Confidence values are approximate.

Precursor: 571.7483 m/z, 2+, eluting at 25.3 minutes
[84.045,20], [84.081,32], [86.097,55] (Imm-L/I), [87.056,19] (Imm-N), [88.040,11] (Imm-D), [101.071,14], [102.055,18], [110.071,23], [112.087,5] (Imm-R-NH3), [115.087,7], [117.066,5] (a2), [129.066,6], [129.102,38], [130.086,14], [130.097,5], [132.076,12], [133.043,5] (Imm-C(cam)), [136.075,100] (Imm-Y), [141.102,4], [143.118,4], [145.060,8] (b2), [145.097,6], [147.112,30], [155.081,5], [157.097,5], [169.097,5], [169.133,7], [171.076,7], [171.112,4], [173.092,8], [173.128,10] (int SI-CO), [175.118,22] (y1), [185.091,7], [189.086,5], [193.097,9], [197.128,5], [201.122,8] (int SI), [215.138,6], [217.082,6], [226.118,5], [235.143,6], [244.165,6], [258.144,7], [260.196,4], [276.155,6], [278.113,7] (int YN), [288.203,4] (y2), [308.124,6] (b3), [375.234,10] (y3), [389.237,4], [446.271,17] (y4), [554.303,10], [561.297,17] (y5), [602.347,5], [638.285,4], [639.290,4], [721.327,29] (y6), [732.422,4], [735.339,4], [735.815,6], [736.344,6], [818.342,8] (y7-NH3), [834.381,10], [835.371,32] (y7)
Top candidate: SGYNC[+57.0215]DASIR, confident, 99%
Modified residues: carbamidomethylation on C5; Chemical formula: C45H71N15O18S; Theoretical neutral mass: 1141.4822 Da; Error: -0.2 ppm; Intensity explained: 49%; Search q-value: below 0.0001; Protein match: Lysosomal Pro-X carboxypeptidase (PRCP, A0A671TDH1); Protein's organism: Sparus aurata; Precursor neutral mass: 1141.482 Da; Stretches of unproven order: S1-G2

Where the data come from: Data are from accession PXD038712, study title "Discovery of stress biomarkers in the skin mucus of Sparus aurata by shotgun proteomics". Sample from Sparus aurata. The sample: material: skin mucus; treatment: hypoxia. The protease used was trypsin. Note that the instrument was Q Exactive.